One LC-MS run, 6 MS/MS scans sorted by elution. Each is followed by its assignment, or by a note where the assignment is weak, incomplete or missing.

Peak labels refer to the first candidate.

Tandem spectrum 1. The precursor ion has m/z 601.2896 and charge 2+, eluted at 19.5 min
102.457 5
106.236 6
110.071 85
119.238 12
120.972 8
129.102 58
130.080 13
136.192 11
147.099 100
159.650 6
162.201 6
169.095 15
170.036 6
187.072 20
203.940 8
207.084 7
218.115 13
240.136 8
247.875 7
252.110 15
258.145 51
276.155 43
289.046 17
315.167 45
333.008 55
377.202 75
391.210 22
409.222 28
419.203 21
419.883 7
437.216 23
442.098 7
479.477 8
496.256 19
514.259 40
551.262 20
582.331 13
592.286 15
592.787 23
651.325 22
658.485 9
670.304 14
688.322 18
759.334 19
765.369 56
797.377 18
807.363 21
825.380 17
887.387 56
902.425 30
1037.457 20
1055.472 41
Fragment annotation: 110.071: Imm-H, 377.202: y3, 129.102: y1-18, 765.369: y6, 258.145: y2-18, 276.155: y2, 1055.472: b9, 514.259: y4, 902.425: y7, 409.222: a4, 437.216: b4, 592.787: p-17^2, 651.325: y5, 807.363: b7-18, 419.203: b4-18, 551.262: b5, 1037.457: b9-18, 187.072: b2, 496.256: y4-18, 688.322: b6, 825.380: b7, 252.110: internal HN, 592.286: p-18^2, 670.304: b6-18
Shortlist:
* EGLHNHHTEK 0.99
Formula: C50H76N18O17
Mass error: +0.9 ppm
Bond coverage: 8 of 9
Precursor neutral mass: 1200.565 Da
Peptide ends: one end was not made by the enzyme

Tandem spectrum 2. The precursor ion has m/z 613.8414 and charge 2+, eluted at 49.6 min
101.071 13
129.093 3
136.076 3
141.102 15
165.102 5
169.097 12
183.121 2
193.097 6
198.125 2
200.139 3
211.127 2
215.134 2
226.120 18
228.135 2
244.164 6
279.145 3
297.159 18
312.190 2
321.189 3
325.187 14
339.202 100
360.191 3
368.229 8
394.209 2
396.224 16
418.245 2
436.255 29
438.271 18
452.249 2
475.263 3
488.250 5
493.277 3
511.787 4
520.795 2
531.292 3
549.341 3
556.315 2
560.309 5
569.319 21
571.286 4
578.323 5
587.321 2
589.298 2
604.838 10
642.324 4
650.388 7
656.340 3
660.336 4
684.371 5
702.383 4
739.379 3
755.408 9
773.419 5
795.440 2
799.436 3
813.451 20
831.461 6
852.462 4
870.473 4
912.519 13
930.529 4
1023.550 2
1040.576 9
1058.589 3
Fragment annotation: 339.202: y3-18, 436.255: y4-18, 569.319: y10-18^2, 813.451: y7-18, 226.120: internal PQ, 297.159: b3, 396.224: b4, 141.102: a2, 325.187: internal PQV, 101.071: Imm-Q, 912.519: y8-18, 169.097: b2, 604.838: p-18^2, 755.408: b7-18, 1040.576: y9-18, 368.229: a4, 650.388: y6-18, 244.164: y2, 831.461: y7, 488.250: internal PQVY, 578.323: y10^2, 773.419: b7, 702.383: internal PQVYTI, 930.529: y8, 852.462: b8-18, 870.473: b8, 660.336: b6, 642.324: b6-18, 136.076: Imm-Y, 200.139: internal QV-28, 1058.589: y9, 279.145: b3-18, 228.135: internal QV, 198.125: internal PQ-28, 589.298: internal PQVYT, 520.795: y9-18^2, 312.190: internal TIP
Shortlist:
* APQVYTIPP[+15.9949]PK 0.60
* APQVYTIP[+15.9949]PPK 0.10
The peaks do not settle the modification site.
Precursor neutral mass: 1225.668 Da

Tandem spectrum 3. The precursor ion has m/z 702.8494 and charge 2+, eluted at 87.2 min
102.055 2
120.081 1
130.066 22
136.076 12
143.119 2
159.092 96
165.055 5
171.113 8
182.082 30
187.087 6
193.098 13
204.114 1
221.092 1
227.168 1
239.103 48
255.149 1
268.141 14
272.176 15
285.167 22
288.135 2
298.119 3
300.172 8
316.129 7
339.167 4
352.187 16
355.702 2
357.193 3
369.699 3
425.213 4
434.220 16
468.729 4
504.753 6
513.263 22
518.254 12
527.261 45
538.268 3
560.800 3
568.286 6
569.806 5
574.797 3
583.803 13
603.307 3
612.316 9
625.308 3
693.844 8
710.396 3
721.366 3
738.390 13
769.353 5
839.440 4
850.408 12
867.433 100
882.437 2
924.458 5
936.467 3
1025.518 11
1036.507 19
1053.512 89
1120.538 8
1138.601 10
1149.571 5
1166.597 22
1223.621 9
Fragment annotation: 867.433: b8, 159.092: Imm-W, 1053.512: b9, 239.103: y2, 527.261: b9^2, 182.082: y1, 1166.597: b10, 352.187: y3, 434.220: b8^2, 272.176: internal WI-28, 738.390: b7, 583.803: b10^2, 850.408: b8-17, 518.254: b9-18^2, 136.076: Imm-Y, 1025.518: a9, 1138.601: a10, 612.316: b11^2, 1223.621: b11, 300.172: internal WI, 171.113: internal IG, 693.844: p-18^2, 316.129: internal EW, 1149.571: b10-17, 839.440: a8, 425.213: b8-18^2, 574.797: b10-18^2, 721.366: b7-17, 625.308: b6, 357.193: internal WIG, 369.699: b7^2, 298.119: internal EW-18, 710.396: a7, 603.307: b11-18^2, 288.135: internal EW-28, 102.055: Imm-E, 143.119: internal IG-28, 221.092: y2-18
Shortlist:
* QSHGKSLEWIGY 0.70
* QSHGSKLEWIGY 0.30
Two adjacent residues could be the other way round.
Precursor neutral mass: 1403.684 Da

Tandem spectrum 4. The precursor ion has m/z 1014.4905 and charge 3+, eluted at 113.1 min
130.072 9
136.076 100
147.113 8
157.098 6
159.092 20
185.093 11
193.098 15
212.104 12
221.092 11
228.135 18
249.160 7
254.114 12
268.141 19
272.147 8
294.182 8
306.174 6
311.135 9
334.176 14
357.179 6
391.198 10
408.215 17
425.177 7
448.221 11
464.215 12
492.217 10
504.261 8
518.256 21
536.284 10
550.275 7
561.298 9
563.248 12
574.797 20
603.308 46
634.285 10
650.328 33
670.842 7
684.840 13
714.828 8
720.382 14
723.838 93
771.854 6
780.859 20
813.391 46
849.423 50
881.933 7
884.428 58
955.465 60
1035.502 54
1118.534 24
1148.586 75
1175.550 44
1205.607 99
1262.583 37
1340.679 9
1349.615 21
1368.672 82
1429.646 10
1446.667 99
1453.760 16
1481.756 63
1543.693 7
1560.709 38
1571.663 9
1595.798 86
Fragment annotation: 136.076: Imm-Y, 1205.607: b11, 1148.586: b10, 1035.502: b9, 849.423: b8, 603.308: b11^2, 518.256: b9^2, 159.092: Imm-W, 574.797: b10^2, 268.141: b2, 720.382: b7, 294.182: y2, 147.113: y1, 550.275: b5
Shortlist:
* Q[-17.0265]RPGQGLEWIGRIAPGSGSTYYNEM[+15.9949]FK 0.15
* Q[-17.0265]RPGQGLEWIGRIAP[+15.9949]GSGSTYYNEMFK 0.15
* QRPGQ[-17.0265]GLEWIGRIAPGSGSTYYNEM[+15.9949]FK 0.05
The peaks do not settle the modification site.
Precursor neutral mass: 3040.450 Da

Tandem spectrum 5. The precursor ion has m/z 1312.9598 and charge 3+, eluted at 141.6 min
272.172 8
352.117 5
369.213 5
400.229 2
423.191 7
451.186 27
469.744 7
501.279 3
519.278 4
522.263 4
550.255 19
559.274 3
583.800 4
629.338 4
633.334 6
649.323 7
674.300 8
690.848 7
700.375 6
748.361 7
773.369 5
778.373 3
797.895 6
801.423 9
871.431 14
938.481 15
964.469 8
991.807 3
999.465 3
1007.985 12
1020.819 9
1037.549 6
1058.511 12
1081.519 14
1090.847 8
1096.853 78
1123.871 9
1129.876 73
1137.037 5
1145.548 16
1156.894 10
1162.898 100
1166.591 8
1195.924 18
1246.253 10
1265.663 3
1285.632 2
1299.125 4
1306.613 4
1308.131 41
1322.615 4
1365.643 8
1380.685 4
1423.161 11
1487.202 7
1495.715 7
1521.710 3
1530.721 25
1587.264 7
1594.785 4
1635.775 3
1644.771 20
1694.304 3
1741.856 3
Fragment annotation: 1308.131: y22^2, 451.186: b4, 1530.721: y26^2, 1644.771: y28^2, 550.255: b5, 1195.924: y31^3, 1145.548: y19^2, 938.481: y8, 871.431: y15^2, 1081.519: y18^2, 1007.985: y17^2, 1423.161: y24^2, 1246.253: y32^3, 801.423: y7, 1365.643: y23^2, 1166.591: y10, 272.172: y2, 964.469: b9, 748.361: y13^2, 1587.264: y27^2, 1487.202: y25^2, 1495.715: y13, 423.191: a4, 649.323: b6, 469.744: y8^2, 690.848: y12^2, 633.334: y11^2, 1037.549: y9, 700.375: y6, 797.895: y14^2, 1137.037: y19-17^2, 352.117: b3, 1594.785: y14, 629.338: y5, 522.263: a5, 1322.615: b12, 583.800: y10^2, 519.278: y9^2, 1380.685: y12, 1299.125: y22-18^2, 1694.304: y29^2, 501.279: y4, 999.465: y17-17^2, 1265.663: y11, 1521.710: y26-18^2, 1635.775: y28-18^2, 1741.856: y15, 400.229: y3
Shortlist:
* VTC[+47.9847]VVVDISKDDPEVQFSWFVDDVEVHTAQTQPR 0.85
Formula: C172H262N44O60S
Mass error: +1.3 ppm
Bond coverage: 28 of 33
Precursor neutral mass: 3935.858 Da

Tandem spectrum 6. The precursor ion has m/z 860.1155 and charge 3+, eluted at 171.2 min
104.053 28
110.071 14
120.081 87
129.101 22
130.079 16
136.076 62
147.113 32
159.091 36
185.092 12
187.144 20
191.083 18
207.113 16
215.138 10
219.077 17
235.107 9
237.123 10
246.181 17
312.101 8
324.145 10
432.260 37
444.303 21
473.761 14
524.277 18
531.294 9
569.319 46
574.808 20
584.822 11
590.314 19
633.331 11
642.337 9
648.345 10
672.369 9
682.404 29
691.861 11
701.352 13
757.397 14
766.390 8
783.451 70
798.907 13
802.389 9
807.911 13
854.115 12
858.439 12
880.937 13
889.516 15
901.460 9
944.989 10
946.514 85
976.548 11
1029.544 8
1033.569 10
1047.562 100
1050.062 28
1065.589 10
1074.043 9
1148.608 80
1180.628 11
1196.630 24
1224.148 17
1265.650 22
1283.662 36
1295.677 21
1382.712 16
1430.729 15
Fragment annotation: none made
Shortlist: unidentified
Precursor neutral mass: 2577.325 Da

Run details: Digestion: trypsin. The mass spectrometer was LTQ Orbitrap Elite.